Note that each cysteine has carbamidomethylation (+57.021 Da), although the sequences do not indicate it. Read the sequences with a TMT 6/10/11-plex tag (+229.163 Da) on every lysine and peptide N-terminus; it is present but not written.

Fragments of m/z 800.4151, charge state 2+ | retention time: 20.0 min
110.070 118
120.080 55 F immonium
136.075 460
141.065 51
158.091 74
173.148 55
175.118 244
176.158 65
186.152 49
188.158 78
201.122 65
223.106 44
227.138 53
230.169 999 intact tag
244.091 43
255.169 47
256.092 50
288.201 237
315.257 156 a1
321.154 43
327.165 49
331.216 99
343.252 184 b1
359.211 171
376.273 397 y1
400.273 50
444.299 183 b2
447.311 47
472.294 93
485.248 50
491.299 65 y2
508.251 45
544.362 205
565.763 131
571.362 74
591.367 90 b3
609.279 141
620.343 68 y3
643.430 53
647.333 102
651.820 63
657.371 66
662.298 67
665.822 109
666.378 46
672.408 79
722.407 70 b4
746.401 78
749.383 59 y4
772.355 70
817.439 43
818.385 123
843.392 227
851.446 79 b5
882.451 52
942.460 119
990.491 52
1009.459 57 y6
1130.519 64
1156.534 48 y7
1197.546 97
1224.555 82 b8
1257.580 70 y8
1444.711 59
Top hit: LTFMEEEDK, probability 0.99
Modifications: only the fixed ones
Theoretical neutral mass: 1598.8268 Da
Mass error: -6.9 ppm
Matched intensity: 37%
Bonds covered: 8 of 8
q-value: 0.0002
Observed mass: 1598.816 Da
Order taken from the database: none

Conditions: The protein sample was treated with trypsin for digestion. Note that fragmentation was by HCD.